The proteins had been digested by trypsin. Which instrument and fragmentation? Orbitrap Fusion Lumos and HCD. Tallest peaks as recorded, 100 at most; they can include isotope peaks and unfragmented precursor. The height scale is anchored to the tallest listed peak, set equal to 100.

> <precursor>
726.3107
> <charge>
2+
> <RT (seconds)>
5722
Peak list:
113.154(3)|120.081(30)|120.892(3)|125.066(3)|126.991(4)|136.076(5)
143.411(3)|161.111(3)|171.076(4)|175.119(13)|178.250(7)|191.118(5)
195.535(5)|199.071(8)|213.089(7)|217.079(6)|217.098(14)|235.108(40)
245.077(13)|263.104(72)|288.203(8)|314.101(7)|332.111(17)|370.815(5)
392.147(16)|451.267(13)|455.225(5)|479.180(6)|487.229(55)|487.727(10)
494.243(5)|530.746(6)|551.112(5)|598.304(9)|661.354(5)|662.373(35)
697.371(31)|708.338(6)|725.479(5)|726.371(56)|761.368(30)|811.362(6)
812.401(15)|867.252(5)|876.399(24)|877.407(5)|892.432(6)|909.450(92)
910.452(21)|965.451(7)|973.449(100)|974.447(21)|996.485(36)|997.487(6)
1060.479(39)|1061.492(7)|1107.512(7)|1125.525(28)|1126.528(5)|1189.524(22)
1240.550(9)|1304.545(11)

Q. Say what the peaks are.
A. [(175.119, "y1 +R"), (288.203, "y2 +L"), (451.267, "y3 +Y"), (598.304, "y4 +M(ox)"), (761.368, "y5 +Y"), (876.399, "y6 +D"), (973.449, "y7 +P"), (487.229, "y7^2"), (1060.479, "y8 +S"), (530.746, "y8^2"), (1189.524, "y9 +E"), (1304.545, "y10 +D"), (263.104, "b2 +FD"), (392.147, "b3 +E"), (479.180, "b4 +S"), (697.371, "y5-CH4SO"), (812.401, "y6-CH4SO"), (909.450, "y7-CH4SO"), (455.225, "y7-CH4SO^2"), (996.485, "y8-CH4SO"), (1125.525, "y9-CH4SO"), (1240.550, "y10-CH4SO"), (235.108, "a2"), (213.089, "PD internal"), (245.077, "DE internal"), (314.101, "DES-H2O internal"), (332.111, "DES internal"), (120.081, "Imm-F"), (136.076, "Imm-Y"), (487.727, "y7^2 iso1"), (877.407, "y6 iso1"), (910.452, "y7-CH4SO iso1"), (974.447, "y7 iso1"), (997.487, "y8-CH4SO iso1"), (1126.528, "y9-CH4SO iso1")]

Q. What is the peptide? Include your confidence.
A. FDESPDYM(ox)YLR
How sure: very strong, 99%
Next best: none in contention

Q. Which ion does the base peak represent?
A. Peak at m/z 973.449, assigned y7: the last 7 residues (PDYMYLR), charge 1+.